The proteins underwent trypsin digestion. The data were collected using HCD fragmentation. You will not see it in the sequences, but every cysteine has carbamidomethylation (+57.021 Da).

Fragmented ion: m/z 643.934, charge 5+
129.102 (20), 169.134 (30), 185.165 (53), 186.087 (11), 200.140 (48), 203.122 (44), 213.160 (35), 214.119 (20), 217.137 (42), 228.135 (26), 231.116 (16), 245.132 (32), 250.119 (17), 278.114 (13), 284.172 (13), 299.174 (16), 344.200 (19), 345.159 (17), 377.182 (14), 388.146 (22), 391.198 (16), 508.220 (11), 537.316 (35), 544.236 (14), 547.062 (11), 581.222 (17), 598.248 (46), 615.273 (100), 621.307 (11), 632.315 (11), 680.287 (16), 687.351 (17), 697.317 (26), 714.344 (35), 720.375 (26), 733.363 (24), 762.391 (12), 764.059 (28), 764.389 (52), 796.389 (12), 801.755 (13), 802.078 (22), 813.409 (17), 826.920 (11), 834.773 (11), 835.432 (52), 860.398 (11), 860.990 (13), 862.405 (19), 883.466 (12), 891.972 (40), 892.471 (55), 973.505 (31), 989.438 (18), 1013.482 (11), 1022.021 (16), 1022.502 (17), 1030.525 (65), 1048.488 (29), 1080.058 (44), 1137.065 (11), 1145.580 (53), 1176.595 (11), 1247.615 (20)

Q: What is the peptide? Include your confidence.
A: NLDSNAVVIMVNYIFFKAKWETSFNHK 0.99

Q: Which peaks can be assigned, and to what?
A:
| m/z | ion |
|---|---|
| 129.10 | y1-H2O |
| 185.17 | int. VI-CO |
| 186.09 | int. NA |
| 200.14 | a2 |
| 203.12 | int. MV-CO |
| 213.16 | int. VI |
| 214.12 | int. VN |
| 217.14 | int. IM-CO |
| 228.14 | b2 |
| 231.12 | int. MV |
| 245.13 | int. IM |
| 250.12 | int. NY-CO |
| 278.11 | int. NY |
| 284.17 | y2 |
| 344.20 | int. VIM |
| 345.16 | int. MVN |
| 377.18 | int. VNY |
| 388.15 | int. DSNA |
| 391.20 | int. NYI |
| 508.22 | int. MVNY |
| 544.24 | b5 |
| 598.25 | b6-NH3 |
| 615.27 | b6 |
| 632.32 | y5 |
| 687.35 | y16+++ |
| 697.32 | b7-NH3 |
| 714.34 | b7 |
| 720.38 | y17+++ |
| 733.36 | y6 |
| 764.06 | y18+++ |
| 764.39 | y18+++ M+1 |
| 796.39 | b8-NH3 |
| 801.76 | y19+++ |
| 813.41 | b8 |
| 826.92 | y13-NH3++ |
| 834.77 | y20+++ |
| 835.43 | y13++ |
| 862.41 | y7 |
| 883.47 | y14-NH3++ |
| 891.97 | y14++ |
| 892.47 | y14++ M+1 |
| 973.51 | y15++ |
| 1022.02 | y16-NH3++ |
| 1030.53 | y16++ |
| 1048.49 | y8 |
| 1080.06 | y17++ |
| 1137.07 | y18-NH3++ |
| 1145.58 | y18++ |
| 1247.62 | y10 |

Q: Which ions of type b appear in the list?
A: b2, b5, b6, b7 and b8.

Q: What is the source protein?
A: Plasma serine protease inhibitor (SERPINA5, P05154), residues 190 to 216.

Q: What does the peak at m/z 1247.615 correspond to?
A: m/z 1247.615 is y10: the last 10 residues (AKWETSFNHK), charge 1+.

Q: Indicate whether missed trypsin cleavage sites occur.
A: The missed-cleavage count is 2, with no cut after K17 and K19.